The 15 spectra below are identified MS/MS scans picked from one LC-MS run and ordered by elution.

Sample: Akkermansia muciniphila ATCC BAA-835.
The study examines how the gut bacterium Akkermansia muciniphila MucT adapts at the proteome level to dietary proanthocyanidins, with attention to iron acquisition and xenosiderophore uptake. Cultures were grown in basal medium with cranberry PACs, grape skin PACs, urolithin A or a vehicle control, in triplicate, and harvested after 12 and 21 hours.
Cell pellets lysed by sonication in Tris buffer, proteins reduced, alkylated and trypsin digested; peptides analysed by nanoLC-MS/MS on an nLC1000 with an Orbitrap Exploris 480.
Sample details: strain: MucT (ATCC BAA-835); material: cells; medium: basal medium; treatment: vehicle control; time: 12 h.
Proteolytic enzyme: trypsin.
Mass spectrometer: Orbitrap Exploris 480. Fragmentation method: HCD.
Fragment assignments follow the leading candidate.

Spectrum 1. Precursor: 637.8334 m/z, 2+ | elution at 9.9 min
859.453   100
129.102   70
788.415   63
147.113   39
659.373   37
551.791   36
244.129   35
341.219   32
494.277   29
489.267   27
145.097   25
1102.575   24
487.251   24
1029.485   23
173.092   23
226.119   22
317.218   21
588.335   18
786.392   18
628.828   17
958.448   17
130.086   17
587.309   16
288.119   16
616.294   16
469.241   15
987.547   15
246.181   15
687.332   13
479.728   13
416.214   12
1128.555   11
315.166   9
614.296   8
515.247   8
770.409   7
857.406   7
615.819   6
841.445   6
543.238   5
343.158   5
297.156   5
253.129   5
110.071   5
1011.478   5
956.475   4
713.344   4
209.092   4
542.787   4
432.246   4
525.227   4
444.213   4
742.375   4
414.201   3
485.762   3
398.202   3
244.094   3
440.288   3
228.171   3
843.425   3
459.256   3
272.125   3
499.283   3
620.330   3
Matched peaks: 147.113 (y1 +K); 246.181 (y2 +V); 317.218 (y3 +A); 432.246 (y4 +D); 489.267 (y5 +G); 588.335 (y6 +V); 659.373 (y7 +A); 788.415 (y8 +E); 859.453 (y9 +A); 987.547 (y10 +K); 494.277 (y10(2+)); 1102.575 (y11 +D); 551.791 (y11(2+)); 587.309 (y12(2+) +A); 173.092 (b2 +TA); 288.119 (b3 +D); 416.214 (b4 +K); 487.251 (b5 +A); 616.294 (b6 +E); 687.332 (b7 +A); 786.392 (b8 +V); 843.425 (b9 +G); 958.448 (b10 +D); 479.728 (b10(2+)); 1029.485 (b11 +A); 515.247 (b11(2+)); 1128.555 (b12 +V); 129.102 (y1-H2O); 130.086 (y1-NH3); 228.171 (y2-H2O); 770.409 (y8-H2O); 841.445 (y9-H2O); 485.762 (y10-NH3(2+)); 542.787 (y11-H2O(2+)); 398.202 (b4-H2O); 469.241 (b5-H2O); 1011.478 (b11-H2O); 145.097 (a2); 459.256 (a5); 628.828 (p-H2O(2+)); 244.094 (int(GDA)); 244.129 (int(DK)); 272.125 (int(AEA)); 315.166 (int(ADK))
Candidate: TADKAEAVGDAVK
Confidence in the match: 99%
PTMs: none
Elemental formula: C53H91N15O21
Observed mass: 1273.652 Da
Residues whose order the peaks leave open: none

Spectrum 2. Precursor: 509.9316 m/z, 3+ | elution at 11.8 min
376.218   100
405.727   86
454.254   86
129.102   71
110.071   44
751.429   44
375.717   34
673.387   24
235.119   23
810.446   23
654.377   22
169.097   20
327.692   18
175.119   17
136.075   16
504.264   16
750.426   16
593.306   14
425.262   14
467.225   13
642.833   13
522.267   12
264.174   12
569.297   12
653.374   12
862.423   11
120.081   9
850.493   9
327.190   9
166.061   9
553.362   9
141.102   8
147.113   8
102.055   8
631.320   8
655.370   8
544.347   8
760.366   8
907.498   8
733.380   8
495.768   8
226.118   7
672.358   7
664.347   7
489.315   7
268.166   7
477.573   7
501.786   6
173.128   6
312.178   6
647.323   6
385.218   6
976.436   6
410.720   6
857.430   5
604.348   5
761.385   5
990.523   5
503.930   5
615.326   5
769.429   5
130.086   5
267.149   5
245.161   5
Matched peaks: 175.119 (y1 +R); 489.315 (y4 +SKV); 245.161 (y4(2+)); 604.348 (y5 +D); 733.380 (y6 +E); 862.423 (y7 +E); 990.523 (y8 +K); 495.768 (y8(2+)); 569.297 (y9(2+) +F); 642.833 (y10(2+) +F); 226.118 (b2-H2O); 503.930 (p-H2O(3+)); 504.264 (p-NH3(3+)); 102.055 (immonium E); 120.081 (immonium F)
Candidate: DKFFKEEDSKVR
Confidence in the match: 90%
PTMs: none
Elemental formula: C68H106N18O22
Observed mass: 1526.773 Da
Residues whose order the peaks leave open: D1-K2, S9-V11
Further peaks fit a co-eluting peptide: IPHEVLNAK (2+, m/z 510.80): 147.113 (y1); 544.347 (y5); 673.387 (y6); 810.446 (y7); 907.498 (y8)

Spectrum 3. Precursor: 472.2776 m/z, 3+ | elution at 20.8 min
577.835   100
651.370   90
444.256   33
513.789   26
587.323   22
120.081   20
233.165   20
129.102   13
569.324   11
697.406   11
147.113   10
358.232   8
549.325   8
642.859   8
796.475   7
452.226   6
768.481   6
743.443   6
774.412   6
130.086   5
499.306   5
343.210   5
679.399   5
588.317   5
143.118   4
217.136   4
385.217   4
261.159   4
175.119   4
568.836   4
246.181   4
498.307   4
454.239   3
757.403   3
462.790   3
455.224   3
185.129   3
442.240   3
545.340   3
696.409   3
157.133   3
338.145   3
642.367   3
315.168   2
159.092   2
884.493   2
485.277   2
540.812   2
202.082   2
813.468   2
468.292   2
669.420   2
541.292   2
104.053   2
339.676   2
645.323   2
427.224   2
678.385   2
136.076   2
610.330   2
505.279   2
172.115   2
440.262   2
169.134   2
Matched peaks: 147.113 (y1 +K); 545.340 (y4 +LRE); 549.325 (y9(2+)); 577.835 (y10(2+) +G); 651.370 (y11(2+) +F); 261.159 (b2 +IF); 129.102 (y1-H2O); 130.086 (y1-NH3); 884.493 (y7-NH3); 540.812 (y9-NH3(2+)); 568.836 (y10-H2O(2+)); 569.324 (y10-NH3(2+)); 642.367 (y11-H2O(2+)); 642.859 (y11-NH3(2+)); 233.165 (a2); 120.081 (immonium F)
Candidate: IFGPVARELREK
Confidence in the match: 90%
PTMs: none
Elemental formula: C64H107N19O17
Observed mass: 1413.811 Da
Residues whose order the peaks leave open: P4-E8, L9-E11

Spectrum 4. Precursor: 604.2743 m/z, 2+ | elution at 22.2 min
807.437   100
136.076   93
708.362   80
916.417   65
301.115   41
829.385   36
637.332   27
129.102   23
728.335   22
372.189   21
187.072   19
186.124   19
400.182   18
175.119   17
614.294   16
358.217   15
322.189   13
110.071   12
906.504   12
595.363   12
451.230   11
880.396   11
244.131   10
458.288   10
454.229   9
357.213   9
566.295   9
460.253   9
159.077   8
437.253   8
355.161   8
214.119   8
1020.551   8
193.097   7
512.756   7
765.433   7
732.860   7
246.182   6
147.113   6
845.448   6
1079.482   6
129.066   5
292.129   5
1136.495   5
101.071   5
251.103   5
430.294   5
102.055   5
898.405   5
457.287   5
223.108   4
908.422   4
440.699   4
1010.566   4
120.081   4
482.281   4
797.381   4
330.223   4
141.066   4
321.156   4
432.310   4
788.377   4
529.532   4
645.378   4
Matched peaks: 175.119 (y1 +R); 322.189 (y2 +F); 451.230 (y3 +E); 614.294 (y4 +Y); 728.335 (y5 +N); 829.385 (y6 +T); 916.417 (y7 +S); 1079.482 (y8 +Y); 1136.495 (y9 +G); 129.066 (b2 +AG); 292.129 (b3 +Y); 898.405 (y7-H2O); 101.071 (a2); 102.055 (immonium E); 120.081 (immonium F); 136.076 (immonium Y)
Candidate: AGYSTNYEFR
Confidence in the match: 99%
PTMs: none
Elemental formula: C54H74N14O18
Observed mass: 1206.534 Da
Residues whose order the peaks leave open: none
Further peaks fit a co-eluting peptide: GENVVAAEVYR (2+, m/z 603.81): 187.072 (b2); 301.115 (b3); 400.182 (b4); 437.253 (y3); 566.295 (y4); 637.332 (y5); 807.437 (y7); 906.504 (y8); 1020.551 (y9)

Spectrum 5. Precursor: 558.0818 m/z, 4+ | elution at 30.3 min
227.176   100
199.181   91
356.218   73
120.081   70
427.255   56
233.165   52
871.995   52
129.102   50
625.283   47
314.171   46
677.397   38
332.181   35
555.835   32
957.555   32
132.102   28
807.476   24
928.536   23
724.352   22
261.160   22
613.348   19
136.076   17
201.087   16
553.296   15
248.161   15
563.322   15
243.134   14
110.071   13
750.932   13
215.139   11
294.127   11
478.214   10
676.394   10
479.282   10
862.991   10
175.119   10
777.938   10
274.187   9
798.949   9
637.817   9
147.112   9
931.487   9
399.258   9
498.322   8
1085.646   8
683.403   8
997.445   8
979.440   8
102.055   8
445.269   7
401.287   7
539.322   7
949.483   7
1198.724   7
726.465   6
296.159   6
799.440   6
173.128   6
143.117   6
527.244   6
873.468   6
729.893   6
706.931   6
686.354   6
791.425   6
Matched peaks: 147.112 (y1 +K); 539.322 (y4 +TYK); 957.555 (y8); 479.282 (y8(2+)); 1085.646 (y9 +K); 1198.724 (y10 +L); 706.931 (y12(2+) +TL); 807.476 (y14(2+) +SN); 871.995 (y15(2+) +E); 928.536 (y16(2+) +L); 227.176 (b2 +IL); 129.102 (y1-H2O); 261.160 (y4-H2O(2+)); 798.949 (y14-NH3(2+)); 862.991 (y15-H2O(2+)); 799.440 (b7-H2O); 676.394 (b12-H2O(2+)); 199.181 (a2); 215.139 (int(TL)); 243.134 (int(LE)); 102.055 (immonium E); 110.071 (immonium H); 120.081 (immonium F); 136.076 (immonium Y)
Candidate: ILFLESNTLLKPAIHTYKK
Confidence in the match: 99%
PTMs: none
Elemental formula: C106H173N25O27
Observed mass: 2228.298 Da
Residues whose order the peaks leave open: S6-N7, T8-L9, P12-H15, T16-K18
Further peaks fit a co-eluting peptide: YKGTLLDGTVFDDTK (3+, m/z 558.29): 248.161 (y2); 478.214 (y4); 563.322 (b5); 625.283 (y5); 724.352 (y6); 791.425 (b7); 997.445 (y9)

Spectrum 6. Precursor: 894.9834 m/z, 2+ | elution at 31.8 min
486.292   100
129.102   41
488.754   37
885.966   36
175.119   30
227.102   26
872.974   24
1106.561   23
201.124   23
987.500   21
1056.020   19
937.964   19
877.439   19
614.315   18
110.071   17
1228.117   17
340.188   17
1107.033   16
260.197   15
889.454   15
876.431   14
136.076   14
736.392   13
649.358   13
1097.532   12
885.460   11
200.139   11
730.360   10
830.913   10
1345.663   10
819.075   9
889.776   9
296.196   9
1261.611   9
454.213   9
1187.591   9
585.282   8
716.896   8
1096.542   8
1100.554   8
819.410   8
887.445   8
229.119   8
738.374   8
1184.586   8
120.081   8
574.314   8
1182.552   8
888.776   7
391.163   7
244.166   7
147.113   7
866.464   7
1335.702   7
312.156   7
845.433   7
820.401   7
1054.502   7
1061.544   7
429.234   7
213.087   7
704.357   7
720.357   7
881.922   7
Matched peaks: 175.119 (y1 +R); 820.401 (y8); 488.754 (y9(2+) +R); 201.124 (b2 +LS); 1187.591 (y11-NH3); 1345.663 (y13-NH3); 296.196 (b3-H2O)
Candidate: LSLLGTLDRTSTPMGAR
Confidence in the match: 90%
PTMs: none
Elemental formula: C75H133N23O25S
Observed mass: 1787.952 Da
Residues whose order the peaks leave open: L1-S2, L3-D8, T10-A16

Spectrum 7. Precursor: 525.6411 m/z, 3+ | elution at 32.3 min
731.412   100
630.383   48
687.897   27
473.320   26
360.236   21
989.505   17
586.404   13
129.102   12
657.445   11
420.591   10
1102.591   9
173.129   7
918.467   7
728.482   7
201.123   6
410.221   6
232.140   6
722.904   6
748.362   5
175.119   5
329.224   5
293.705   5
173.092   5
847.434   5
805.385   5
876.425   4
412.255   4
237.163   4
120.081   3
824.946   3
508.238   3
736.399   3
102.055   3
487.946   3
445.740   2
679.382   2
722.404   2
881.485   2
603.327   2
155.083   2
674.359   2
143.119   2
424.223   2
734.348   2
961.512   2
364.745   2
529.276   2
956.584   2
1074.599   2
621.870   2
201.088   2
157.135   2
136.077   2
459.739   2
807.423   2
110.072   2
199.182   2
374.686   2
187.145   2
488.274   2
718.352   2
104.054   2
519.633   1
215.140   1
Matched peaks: 175.119 (y1 +R); 232.140 (y2 +G); 360.236 (y3 +K); 473.320 (y4 +I); 237.163 (y4(2+)); 586.404 (y5 +L); 293.705 (y5(2+)); 657.445 (y6 +A); 329.224 (y6(2+)); 728.482 (y7 +A); 364.745 (y7(2+)); 956.584 (y9 +EV); 630.383 (y11(2+) +FR); 420.591 (y11(3+)); 687.897 (y12(2+) +D); 731.412 (y13(2+) +S); 487.946 (y13(3+)); 201.123 (b2 +IS); 748.362 (b6); 374.686 (b6(2+)); 847.434 (b7 +V); 424.223 (b7(2+)); 918.467 (b8 +A); 459.739 (b8(2+)); 989.505 (b9 +A); 1102.591 (b10 +L); 621.870 (y11-NH3(2+)); 679.382 (y12-NH3(2+)); 722.404 (y13-H2O(2+)); 722.904 (y13-NH3(2+)); 173.129 (a2); 961.512 (a9); 1074.599 (a10); 519.633 (p-H2O(3+)); 102.055 (immonium E); 120.081 (immonium F)
Candidate: ISDFREVAALIKGR
Confidence in the match: 99%
PTMs: none
Elemental formula: C70H119N21O20
Observed mass: 1573.901 Da
Residues whose order the peaks leave open: F4-R5

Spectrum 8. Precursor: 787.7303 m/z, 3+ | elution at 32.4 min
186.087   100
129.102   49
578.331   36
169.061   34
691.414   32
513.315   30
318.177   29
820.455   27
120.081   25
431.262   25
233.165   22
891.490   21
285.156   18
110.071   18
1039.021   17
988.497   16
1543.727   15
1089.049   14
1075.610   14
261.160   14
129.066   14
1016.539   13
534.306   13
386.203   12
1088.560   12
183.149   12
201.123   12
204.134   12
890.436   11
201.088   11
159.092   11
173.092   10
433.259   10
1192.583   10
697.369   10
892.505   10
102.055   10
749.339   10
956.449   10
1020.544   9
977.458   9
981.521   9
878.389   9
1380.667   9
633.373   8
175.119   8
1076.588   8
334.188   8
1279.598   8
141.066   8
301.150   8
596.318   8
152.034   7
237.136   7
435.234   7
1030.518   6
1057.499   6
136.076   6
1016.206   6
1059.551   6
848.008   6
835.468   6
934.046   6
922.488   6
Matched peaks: 204.134 (y2 +GK); 318.177 (y3 +N); 431.262 (y4 +L); 578.331 (y5 +F); 691.414 (y6 +L); 820.455 (y7 +E); 891.490 (y8 +A); 1020.544 (y9 +E); 1192.583 (y11 +GD); 1380.667 (y13 +TS); 1543.727 (y14 +Y); 890.436 (y16(2+) +HV); 988.497 (y18(2+) +PV); 1039.021 (y19(2+) +T); 1088.560 (y20(2+) +V); 186.087 (b2 +GQ); 285.156 (b3 +V); 386.203 (b4 +T); 981.521 (b9); 129.102 (y1-H2O); 301.150 (y3-NH3); 1030.518 (y19-NH3(2+)); 169.061 (b2-NH3); 173.092 (int(EA-CO)); 201.088 (int(EA)); 201.123 (int(VT)); 233.165 (int(LF-CO)); 237.136 (int(VH)); 261.160 (int(LF)); 334.188 (int(PVH)); 433.259 (int(PVHV)); 435.234 (int(TPVH)); 596.318 (int(PVHVY)); 697.369 (int(PVHVYT)); 102.055 (immonium E); 110.071 (immonium H); 120.081 (immonium F); 136.076 (immonium Y)
Candidate: GQVTPVHVYTSGDEAELFLNGK
Confidence in the match: 99%
PTMs: none
Elemental formula: C105H161N27O35
Observed mass: 2360.169 Da
Residues whose order the peaks leave open: G1-Q2, P5-V6, H7-V8, T10-S11, G12-D13, G21-K22

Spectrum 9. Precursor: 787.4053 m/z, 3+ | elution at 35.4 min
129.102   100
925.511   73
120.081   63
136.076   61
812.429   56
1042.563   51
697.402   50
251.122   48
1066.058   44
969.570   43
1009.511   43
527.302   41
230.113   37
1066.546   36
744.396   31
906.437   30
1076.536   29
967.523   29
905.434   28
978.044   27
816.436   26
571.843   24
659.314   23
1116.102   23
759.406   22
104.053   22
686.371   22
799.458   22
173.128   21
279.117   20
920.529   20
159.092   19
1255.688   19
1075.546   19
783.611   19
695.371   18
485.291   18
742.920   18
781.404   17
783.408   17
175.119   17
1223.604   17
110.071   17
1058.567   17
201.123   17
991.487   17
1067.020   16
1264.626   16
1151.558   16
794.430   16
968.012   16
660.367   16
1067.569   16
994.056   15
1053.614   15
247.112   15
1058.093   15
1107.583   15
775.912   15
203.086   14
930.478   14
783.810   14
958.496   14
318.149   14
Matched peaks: 781.404 (y7); 775.912 (y13(2+)); 930.478 (y16(2+) +AHT); 1009.511 (y18(2+) +SA); 1066.058 (y19(2+) +I); 230.113 (b2 +TQ); 1223.604 (b11); 129.102 (y1-H2O); 110.071 (immonium H); 120.081 (immonium F)
Candidate: TQISAAHTREQLDKAIEAFCK
Confidence in the match: 90%
PTMs: none
Elemental formula: C101H166N30O33S
Observed mass: 2359.194 Da
Residues whose order the peaks leave open: T1-Q2, S4-A5, A6-T8, R9-Q11, L12-K14, A15-K21
Further peaks fit a co-eluting peptide: MFEDNKLLGNFKLDGISPAPR (3+, m/z 788.08): 175.119 (y1); 279.117 (b2); 697.402 (y7); 812.429 (y8); 925.511 (y9); 1053.614 (y10)

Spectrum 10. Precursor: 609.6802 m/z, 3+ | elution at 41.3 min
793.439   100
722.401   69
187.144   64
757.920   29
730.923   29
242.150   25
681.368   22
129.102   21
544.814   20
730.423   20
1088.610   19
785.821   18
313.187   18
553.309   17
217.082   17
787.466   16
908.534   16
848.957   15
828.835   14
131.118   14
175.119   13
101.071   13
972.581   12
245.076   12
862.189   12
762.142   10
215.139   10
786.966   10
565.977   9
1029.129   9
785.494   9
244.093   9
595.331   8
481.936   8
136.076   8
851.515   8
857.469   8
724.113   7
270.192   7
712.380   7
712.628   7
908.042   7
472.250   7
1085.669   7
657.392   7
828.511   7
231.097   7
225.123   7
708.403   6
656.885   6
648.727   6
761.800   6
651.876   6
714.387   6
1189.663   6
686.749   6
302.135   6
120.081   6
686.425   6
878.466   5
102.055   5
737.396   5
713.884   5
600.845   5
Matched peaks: 175.119 (y1 +R); 722.401 (y12(2+)); 757.920 (y13(2+) +A); 793.439 (y14(2+) +A); 857.469 (y15(2+) +Q); 242.150 (b2 +IQ); 313.187 (b3 +A); 600.845 (y10-NH3(2+)); 713.884 (y12-NH3(2+)); 848.957 (y15-NH3(2+)); 225.123 (b2-NH3); 101.071 (immonium Q); 102.055 (immonium E); 120.081 (immonium F); 714.387 (y12-NH3(2+) iso1)
Candidate: IQAAPEEFGEVVRLLR
Confidence in the match: 90%
PTMs: none
Elemental formula: C82H135N23O24
Observed mass: 1826.019 Da
Residues whose order the peaks leave open: P5-L15
Further peaks fit a co-eluting peptide: RIPADQVDQLLTPIFDREAIK (4+, m/z 610.34): 270.192 (b2); 553.309 (b5); 681.368 (b6); 1088.610 (y9); 1189.663 (y10)

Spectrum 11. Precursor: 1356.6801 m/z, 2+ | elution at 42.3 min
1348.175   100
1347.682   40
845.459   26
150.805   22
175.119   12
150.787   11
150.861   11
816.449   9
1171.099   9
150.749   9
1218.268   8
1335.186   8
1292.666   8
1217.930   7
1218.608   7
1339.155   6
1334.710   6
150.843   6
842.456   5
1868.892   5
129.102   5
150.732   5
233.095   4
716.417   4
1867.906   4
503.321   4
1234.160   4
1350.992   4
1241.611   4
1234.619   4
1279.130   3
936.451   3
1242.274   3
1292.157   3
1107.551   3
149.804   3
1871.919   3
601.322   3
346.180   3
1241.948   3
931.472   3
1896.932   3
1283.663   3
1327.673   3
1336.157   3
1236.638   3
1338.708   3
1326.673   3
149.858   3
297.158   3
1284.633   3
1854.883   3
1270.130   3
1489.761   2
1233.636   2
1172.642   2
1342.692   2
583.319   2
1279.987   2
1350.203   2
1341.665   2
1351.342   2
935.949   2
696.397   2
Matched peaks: 175.119 (y1 +R); 716.417 (y7); 845.459 (y8 +E); 935.949 (y16(2+)); 1171.099 (y20(2+)); 1292.157 (y22(2+) +IE); 601.322 (b5); 842.456 (b7 +LQ); 1867.906 (b15); 696.397 (b6-H2O); 1347.682 (p-H2O(2+)); 1348.175 (p-NH3(2+)); 936.451 (y16(2+) iso1); 1292.666 (y22(2+) iso1)
Candidate: EIEKTLQPWMSVFYDETGAVGRR
Confidence in the match: 90%
PTMs: none
Elemental formula: C121H186N32O37S
Observed mass: 2711.346 Da
Residues whose order the peaks leave open: I2-E3, K4-T5, L6-Q7, P8-D15, T17-R22

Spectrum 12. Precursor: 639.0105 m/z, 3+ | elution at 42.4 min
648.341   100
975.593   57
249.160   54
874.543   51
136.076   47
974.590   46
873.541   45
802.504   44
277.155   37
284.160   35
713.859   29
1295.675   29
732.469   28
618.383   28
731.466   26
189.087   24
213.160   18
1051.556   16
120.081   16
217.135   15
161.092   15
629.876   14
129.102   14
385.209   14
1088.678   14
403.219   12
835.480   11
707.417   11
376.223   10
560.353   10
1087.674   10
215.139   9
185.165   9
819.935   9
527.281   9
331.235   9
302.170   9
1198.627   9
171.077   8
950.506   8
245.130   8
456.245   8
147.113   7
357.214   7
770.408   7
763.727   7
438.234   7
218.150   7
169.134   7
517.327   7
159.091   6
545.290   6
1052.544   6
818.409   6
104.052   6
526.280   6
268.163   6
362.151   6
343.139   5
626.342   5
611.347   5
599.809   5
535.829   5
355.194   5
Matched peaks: 147.113 (y1 +K); 560.353 (y5); 707.417 (y6 +F); 835.480 (y7 +Q); 950.506 (y8 +D); 1051.556 (y9 +T); 526.280 (y9(2+)); 1198.627 (y10 +F); 599.809 (y10(2+)); 1295.675 (y11 +P); 648.341 (y11(2+)); 713.859 (y12(2+) +M); 770.408 (y13(2+) +L); 819.935 (y14(2+) +V); 277.155 (b2 +YL); 376.223 (b3 +V); 129.102 (y1-H2O); 249.160 (a2); 104.052 (immonium M); 120.081 (immonium F); 136.076 (immonium Y)
Candidate: YLVLMPFTDQFGISRK
Confidence in the match: 99%
PTMs: none
Elemental formula: C90H139N21O23S
Observed mass: 1914.010 Da
Residues whose order the peaks leave open: Y1-L2, G12-R15
Further peaks fit a co-eluting peptide: TSLTAAITSVLAK (2+, m/z 638.38): 189.087 (b2); 218.150 (y2); 302.170 (b3); 331.235 (y3); 403.219 (b4); 545.290 (b6); 618.383 (y6); 731.466 (y7); 802.504 (y8); 873.541 (y9); 974.590 (y10); 1087.674 (y11)

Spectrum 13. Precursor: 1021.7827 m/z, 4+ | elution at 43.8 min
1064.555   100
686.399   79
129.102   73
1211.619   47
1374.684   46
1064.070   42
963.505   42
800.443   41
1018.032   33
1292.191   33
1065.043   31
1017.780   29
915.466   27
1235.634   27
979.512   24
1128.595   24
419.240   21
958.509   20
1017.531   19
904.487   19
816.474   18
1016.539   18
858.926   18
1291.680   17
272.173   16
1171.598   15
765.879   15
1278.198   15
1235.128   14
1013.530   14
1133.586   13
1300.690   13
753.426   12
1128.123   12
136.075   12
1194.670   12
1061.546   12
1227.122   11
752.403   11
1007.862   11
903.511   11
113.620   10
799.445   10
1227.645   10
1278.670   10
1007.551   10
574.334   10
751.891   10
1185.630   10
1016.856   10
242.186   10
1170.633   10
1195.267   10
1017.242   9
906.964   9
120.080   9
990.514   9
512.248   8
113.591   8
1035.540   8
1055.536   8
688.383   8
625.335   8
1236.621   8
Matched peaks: 272.173 (y2 +PR); 419.240 (y3 +F); 686.399 (y6 +PAV); 800.443 (y7 +N); 963.505 (y8 +Y); 1064.555 (y9 +T); 1211.619 (y10 +F); 1374.684 (y11 +Y); 751.891 (y12(2+) +K); 1064.070 (y17(2+)); 1128.123 (y18(2+) +K); 752.403 (y18(3+)); 574.334 (b5); 688.383 (b6 +N); 816.474 (b7 +K); 903.511 (b8 +S); 765.879 (b14(2+)); 858.926 (b15(2+) +W); 915.466 (b16(2+) +L); 979.512 (b17(2+) +K); 1170.633 (b20(2+) +PWV); 1235.128 (b21(2+) +E); 1291.680 (b22(2+) +L); 958.509 (b24(3+) +KY); 1133.586 (b28(3+)); 1055.536 (y17-NH3(2+)); 799.445 (b7-NH3); 906.964 (b16-NH3(2+)); 1017.531 (p-NH3(4+)); 242.186 (int(LK)); 512.248 (int(PWVE)); 625.335 (int(PWVEL)); 753.426 (int(PWVELK)); 120.080 (immonium F); 136.075 (immonium Y); 1017.780 (p-NH3(4+) iso1); 1018.032 (p-NH3(4+) iso2); 1235.634 (b21(2+) iso1); 1292.191 (b22(2+) iso1)
Candidate: KNLFANKSPEGSEQWLKPWVELKYFTYNPAVFPR
Confidence in the match: 99%
PTMs: none
Elemental formula: C195H283N47O50
Observed mass: 4083.102 Da
Residues whose order the peaks leave open: K1-A5, P9-Q14, P18-V20, P29-V31, P33-R34

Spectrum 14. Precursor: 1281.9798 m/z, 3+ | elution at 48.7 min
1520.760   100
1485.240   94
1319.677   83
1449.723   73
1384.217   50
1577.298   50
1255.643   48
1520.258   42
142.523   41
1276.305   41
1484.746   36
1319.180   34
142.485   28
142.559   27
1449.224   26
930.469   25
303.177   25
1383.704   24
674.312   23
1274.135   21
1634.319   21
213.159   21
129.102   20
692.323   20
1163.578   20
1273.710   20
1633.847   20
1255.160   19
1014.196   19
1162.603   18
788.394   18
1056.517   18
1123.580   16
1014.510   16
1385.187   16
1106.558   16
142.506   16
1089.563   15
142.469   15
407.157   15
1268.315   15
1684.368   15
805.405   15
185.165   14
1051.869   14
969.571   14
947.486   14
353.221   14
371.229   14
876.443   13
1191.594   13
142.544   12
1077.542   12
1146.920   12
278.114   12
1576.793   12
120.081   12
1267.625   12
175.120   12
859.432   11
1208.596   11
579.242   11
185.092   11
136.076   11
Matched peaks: 175.120 (y1 +R); 930.469 (y18(2+)); 1056.517 (y20(2+) +HD); 1162.603 (y22(2+) +LV); 1255.160 (y24(2+) +GK); 1319.180 (y26(2+) +GA); 1383.704 (y27(2+) +E); 1449.224 (y28(2+) +M); 1484.746 (y29(2+) +A); 1520.258 (y30(2+) +A); 1576.793 (y31(2+) +L); 278.114 (b2 +YN); 407.157 (b3 +E); 579.242 (b5 +AT); 692.323 (b6 +L); 805.405 (b7 +L); 876.443 (b8 +A); 947.486 (b9 +A); 1520.760 (b15); 1633.847 (b16 +L); 674.312 (b6-H2O); 788.394 (b7-NH3); 859.432 (b8-NH3); 1385.187 (b27-H2O(2+)); 1276.305 (p-NH3(3+)); 136.076 (immonium Y); 1319.677 (y26(2+) iso1); 1384.217 (y27(2+) iso1); 1449.723 (y28(2+) iso1); 1485.240 (y29(2+) iso1)
Candidate: YNEATLLAAMEGAGKLVHDEELAAAMSERGLGTPATR
Confidence in the match: 90%
PTMs: none
Elemental formula: C163H267N47O56S2
Observed mass: 3842.918 Da
Residues whose order the peaks leave open: Y1-N2, A4-T5, G12-A13, G14-K15, H18-D19, E20-T36

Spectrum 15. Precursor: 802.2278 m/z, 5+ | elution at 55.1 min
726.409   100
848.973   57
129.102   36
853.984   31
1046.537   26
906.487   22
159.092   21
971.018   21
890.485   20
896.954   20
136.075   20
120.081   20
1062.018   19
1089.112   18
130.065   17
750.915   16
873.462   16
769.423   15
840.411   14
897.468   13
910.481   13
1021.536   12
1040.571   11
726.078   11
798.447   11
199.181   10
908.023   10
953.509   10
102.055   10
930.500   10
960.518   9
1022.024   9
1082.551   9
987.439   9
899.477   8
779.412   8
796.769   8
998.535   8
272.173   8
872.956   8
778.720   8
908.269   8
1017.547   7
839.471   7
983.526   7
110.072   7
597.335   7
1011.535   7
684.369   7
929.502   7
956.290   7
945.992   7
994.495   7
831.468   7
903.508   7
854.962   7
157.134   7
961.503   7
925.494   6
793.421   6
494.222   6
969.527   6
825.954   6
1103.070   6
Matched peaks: 272.173 (y2 +PR); 597.335 (y5 +PVE); 684.369 (y6 +S); 750.915 (y13(2+)); 848.973 (y15(2+) +PV); 906.487 (y16(2+) +D); 971.018 (y17(2+) +E); 1021.536 (y18(2+) +T); 779.412 (y33(5+)); 839.471 (b7); 953.509 (b8 +N); 1082.551 (b9 +E); 769.423 (b13(2+)); 825.954 (b14(2+) +L); 890.485 (b15(2+) +E); 983.526 (b16(2+) +W); 897.468 (y16-H2O(2+)); 102.055 (immonium E); 120.081 (immonium F); 159.092 (immonium W)
Candidate: NIVRELNNEKVDILEWTEDPVTFVREALSPVEPR
Confidence in the match: 90%
PTMs: none
Elemental formula: C178H284N48O57
Observed mass: 4006.103 Da
Residues whose order the peaks leave open: I2-N7, K10-I13, P20-V21, T22-L28, P30-E32, P33-R34